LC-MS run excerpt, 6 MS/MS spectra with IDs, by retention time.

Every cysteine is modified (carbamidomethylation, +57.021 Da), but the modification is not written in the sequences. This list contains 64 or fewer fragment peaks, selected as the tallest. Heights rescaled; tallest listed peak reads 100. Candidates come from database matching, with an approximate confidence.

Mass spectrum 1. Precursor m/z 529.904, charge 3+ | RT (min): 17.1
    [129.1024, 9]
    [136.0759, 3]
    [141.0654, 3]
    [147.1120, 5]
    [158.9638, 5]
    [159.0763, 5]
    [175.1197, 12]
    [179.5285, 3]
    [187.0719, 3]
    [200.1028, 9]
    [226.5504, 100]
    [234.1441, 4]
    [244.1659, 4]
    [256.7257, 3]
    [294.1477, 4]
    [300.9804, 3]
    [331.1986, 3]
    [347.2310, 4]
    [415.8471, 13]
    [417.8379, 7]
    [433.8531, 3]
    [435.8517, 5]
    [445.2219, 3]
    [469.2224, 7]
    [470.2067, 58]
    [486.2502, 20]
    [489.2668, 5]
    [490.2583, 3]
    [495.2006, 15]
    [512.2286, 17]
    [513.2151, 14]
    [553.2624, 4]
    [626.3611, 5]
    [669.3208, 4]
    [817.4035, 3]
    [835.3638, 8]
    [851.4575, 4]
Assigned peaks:
y1-H2O 129.10
b7 835.36
y1 147.11
a2 159.08
y5-CH4SO 489.27
y2 294.15
y5 553.26
y3-CH4SO 331.20
imm. Y 136.08
b2 187.07
Rank 1: GEYRVDDEASATM[Oxidation]K, probability 0.90

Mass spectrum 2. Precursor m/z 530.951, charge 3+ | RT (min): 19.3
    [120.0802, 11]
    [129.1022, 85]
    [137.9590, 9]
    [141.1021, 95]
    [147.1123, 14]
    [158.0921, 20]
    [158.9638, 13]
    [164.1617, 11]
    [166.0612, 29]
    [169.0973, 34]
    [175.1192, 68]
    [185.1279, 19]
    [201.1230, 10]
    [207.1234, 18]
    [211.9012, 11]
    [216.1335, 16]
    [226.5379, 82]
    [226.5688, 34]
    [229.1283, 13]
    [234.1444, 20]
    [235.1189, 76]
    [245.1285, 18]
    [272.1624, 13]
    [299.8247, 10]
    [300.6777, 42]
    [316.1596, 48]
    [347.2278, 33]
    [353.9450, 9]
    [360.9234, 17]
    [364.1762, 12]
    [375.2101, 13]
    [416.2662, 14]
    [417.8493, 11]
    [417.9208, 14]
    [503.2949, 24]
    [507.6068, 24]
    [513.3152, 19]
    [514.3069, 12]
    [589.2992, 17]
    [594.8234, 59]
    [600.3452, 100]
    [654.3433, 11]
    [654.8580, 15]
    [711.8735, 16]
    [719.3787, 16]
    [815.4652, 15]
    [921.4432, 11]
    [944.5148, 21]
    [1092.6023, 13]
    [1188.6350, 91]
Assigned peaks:
y6 600.35
a2 141.10
y11 1188.64
int(PH) 235.12
y1 175.12
y11++ 594.82
y6++ 300.68
b2 169.10
y5 503.29
y9 944.51
y1-NH3 158.09
int(PH-CO) 207.12
int(PF) 245.13
int(PFESK) 589.30
int(SK) 216.13
y13++ 711.87
y8 815.47
y4 416.27
y2-NH3 229.13
y12-H2O++ 654.34
imm. F 120.08
Rank 1: APPHPFESKPSVAAR, probability 0.99

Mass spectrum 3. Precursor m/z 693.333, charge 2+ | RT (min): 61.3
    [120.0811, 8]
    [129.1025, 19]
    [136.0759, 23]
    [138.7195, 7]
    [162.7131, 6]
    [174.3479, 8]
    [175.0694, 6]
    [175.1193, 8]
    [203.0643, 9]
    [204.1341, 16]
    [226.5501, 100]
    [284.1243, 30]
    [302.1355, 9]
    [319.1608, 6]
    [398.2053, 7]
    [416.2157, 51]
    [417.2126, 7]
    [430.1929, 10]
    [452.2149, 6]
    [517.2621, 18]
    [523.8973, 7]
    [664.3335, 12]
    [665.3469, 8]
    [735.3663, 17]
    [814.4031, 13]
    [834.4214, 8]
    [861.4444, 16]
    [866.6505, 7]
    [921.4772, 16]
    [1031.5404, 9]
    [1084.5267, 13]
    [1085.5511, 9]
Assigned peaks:
y4 416.22
b3-H2O 284.12
imm. Y 136.08
y1-H2O 129.10
y5 517.26
y7 735.37
y9 921.48
y2 204.13
y10 1084.53
y6 664.33
b3 302.14
b2 203.06
y8 834.42
imm. F 120.08
y4-H2O 398.21
int(AFTP) 417.21
y3 319.16
a2 175.07
Rank 1: DSVYSVAFTPDGK, probability 0.99

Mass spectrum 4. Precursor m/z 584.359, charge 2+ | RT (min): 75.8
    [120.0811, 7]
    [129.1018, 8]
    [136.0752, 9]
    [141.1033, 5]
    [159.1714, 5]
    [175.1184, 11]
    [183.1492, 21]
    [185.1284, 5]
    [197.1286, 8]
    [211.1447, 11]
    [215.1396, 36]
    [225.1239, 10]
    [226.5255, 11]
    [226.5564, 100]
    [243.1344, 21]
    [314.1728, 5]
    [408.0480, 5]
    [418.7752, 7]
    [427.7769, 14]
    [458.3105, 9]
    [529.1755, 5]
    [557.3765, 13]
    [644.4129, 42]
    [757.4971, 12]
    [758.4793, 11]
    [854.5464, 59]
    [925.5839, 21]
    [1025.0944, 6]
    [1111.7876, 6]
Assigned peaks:
y8 854.55
y6 644.41
a2 215.14
b2 243.13
y9 925.58
int(PL-CO) 183.15
y8++ 427.78
y5 557.38
y7 757.50
int(PL) 211.14
y1 175.12
b2-H2O 225.12
y4 458.31
y8-H2O++ 418.78
b3 314.17
int(LA) 185.13
Rank 1: ELAPLSVGILR, probability 0.99

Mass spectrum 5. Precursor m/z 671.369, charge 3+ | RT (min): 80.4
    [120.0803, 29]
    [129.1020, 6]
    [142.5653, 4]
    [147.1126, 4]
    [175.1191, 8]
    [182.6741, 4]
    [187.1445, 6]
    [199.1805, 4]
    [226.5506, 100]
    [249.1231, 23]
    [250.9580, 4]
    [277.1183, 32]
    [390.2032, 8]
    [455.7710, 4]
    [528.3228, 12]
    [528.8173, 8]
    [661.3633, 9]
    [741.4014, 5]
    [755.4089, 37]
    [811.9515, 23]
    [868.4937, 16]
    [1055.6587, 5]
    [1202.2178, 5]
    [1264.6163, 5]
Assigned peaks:
y14++ 755.41
b2 277.12
imm. F 120.08
a2 249.12
y15++ 811.95
y16++ 868.49
y9++ 528.32
y12-NH3++ 661.36
y1 175.12
b3 390.20
Rank 1: FELLGNPADLNEAIALRR, probability 0.90

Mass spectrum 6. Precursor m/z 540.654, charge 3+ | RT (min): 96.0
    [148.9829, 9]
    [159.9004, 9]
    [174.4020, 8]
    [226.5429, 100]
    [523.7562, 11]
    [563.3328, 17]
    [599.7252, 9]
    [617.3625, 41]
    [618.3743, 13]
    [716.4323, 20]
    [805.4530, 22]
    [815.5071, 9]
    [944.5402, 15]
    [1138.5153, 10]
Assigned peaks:
y5 617.36
b7 805.45
y6 716.43
b5 563.33
y8 944.54
y7 815.51
Rank 1: LHAQLIEVVSELLR, probability 0.90

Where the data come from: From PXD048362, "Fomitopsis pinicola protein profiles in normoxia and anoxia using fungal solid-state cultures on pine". The sample was taken from Fomitopsis pinicola. Digestion enzyme: trypsin. Spectra were acquired on Orbitrap Exploris 480.